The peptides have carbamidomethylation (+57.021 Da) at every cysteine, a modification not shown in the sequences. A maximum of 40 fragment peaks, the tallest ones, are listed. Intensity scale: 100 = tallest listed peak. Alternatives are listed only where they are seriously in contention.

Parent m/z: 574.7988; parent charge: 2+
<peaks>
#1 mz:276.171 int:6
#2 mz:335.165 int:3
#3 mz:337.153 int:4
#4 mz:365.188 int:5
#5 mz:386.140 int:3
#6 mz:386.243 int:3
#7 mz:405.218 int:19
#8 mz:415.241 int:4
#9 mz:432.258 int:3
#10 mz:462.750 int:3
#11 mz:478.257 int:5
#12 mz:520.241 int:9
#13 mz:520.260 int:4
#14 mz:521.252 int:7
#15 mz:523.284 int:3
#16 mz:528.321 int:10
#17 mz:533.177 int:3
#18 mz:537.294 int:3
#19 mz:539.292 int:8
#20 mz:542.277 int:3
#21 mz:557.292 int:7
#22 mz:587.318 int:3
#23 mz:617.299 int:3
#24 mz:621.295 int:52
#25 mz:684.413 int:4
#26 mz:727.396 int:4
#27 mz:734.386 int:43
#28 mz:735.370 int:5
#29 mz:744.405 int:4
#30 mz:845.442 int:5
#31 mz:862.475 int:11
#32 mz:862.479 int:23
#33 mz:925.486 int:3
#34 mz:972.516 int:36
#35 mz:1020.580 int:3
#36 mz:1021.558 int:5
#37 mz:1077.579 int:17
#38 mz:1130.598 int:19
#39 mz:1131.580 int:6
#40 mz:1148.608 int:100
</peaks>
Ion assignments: 276.171 (y(2)+) | 405.218 (y(3)+) | 415.241 (b(4)+) | 520.241 (y(4)+) | 528.321 (b(5)+) | 539.292 (y(9)++) | 621.295 (y(5)+) | 734.386 (y(6)+) | 744.405 (b(7)+) | 845.442 (y(7)-NH3+) | 862.475 (y(7)+) | 972.516 (y(8)-H2O+) | 1077.579 (y(9)+) | 1148.608 (precursor+)
Peptide: ASQKLTDETR
Probability: 0.90
Mods: none | Molecular formula: C46H81N15O19 | Precursor mass error: -0.2 ppm | Cleavages seen: 7 of 9 | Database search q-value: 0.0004 | Order not shown by the fragments: S2-Q3, T9-R10

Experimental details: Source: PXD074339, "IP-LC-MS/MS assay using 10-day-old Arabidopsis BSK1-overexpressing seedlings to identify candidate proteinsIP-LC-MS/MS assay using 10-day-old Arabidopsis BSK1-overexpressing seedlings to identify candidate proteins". The sample was sourced from Arabidopsis thaliana. The study seeks proteins that interact with the kinase BSK1 in Arabidopsis. Sample conditions: material: seedlings; time: 10 days; extract: anti-GFP immunoprecipitation. Peptides were generated by digestion with trypsin. Setup: timsTOF Pro, CID.